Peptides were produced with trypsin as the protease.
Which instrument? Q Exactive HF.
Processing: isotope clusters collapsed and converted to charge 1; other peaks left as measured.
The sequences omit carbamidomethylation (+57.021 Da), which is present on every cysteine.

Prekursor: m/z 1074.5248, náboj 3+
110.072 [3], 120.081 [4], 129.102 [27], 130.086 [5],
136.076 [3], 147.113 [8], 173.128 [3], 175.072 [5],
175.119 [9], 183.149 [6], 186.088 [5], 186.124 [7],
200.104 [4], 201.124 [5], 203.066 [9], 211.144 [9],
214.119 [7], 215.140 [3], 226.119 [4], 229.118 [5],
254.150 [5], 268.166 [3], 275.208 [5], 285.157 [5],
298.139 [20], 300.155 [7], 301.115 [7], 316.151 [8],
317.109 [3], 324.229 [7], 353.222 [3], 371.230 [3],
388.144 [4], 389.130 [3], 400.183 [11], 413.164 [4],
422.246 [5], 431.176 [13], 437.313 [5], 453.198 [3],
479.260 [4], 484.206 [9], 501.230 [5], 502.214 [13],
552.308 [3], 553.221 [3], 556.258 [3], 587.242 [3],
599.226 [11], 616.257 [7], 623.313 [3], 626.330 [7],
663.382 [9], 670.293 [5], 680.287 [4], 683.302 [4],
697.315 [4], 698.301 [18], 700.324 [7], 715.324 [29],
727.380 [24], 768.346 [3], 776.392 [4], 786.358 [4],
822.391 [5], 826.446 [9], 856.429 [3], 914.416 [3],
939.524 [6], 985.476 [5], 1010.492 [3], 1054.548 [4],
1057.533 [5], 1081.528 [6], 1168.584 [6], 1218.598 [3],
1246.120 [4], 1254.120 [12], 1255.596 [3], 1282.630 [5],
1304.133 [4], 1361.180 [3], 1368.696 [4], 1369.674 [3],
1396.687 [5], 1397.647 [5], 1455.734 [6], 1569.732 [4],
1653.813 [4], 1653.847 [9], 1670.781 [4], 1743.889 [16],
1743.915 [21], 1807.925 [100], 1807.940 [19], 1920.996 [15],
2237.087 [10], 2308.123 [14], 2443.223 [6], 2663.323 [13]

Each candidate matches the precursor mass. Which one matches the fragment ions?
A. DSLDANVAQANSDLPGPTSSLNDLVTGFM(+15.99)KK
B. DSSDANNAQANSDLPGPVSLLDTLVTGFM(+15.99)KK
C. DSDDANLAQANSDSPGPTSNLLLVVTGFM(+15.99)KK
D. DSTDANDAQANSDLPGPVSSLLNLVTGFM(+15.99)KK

Answer: A

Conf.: firm
Matched peaks:
y1	147.11
y2	275.21
y3	422.25
y4++	285.16
y5	626.33
y6	727.38
y7	826.45
y8	939.52
y9	1054.55
y10	1168.58
y12	1368.70
y13	1455.73
y15	1653.85
y17	1807.93
y18	1921.00
y21	2237.09
y22	2308.12
y23++	1218.60
y24++	1254.12
b2	203.07
b3	316.15
b4	431.18
b5	502.21
b6	616.26
b7	715.32
b8	786.36
b9	914.42
b10	985.48
y1-H2O	129.10
y1-NH3	130.09
y6-CH4SO	663.38
y17-CH4SO	1743.92
y24-CH4SO	2443.22
b3-H2O	298.14
b4-H2O	413.16
b5-H2O	484.21
b6-NH3	599.23
b7-H2O	697.32
b7-NH3	698.30
b8-H2O	768.35
a2	175.07
SL-CO internal	173.13
LP-CO internal	183.15
AN internal	186.09
NV-CO internal	186.12
AQ internal	200.10
SL internal	201.12
LP internal	211.14
NV internal	214.12
LD internal	229.12
LPG internal	268.17
LDA internal	300.16
DAN internal	301.12
NSD internal	317.11
LVTG internal	371.23
ANSD internal	388.14
DANV internal	400.18
imm(F)	120.08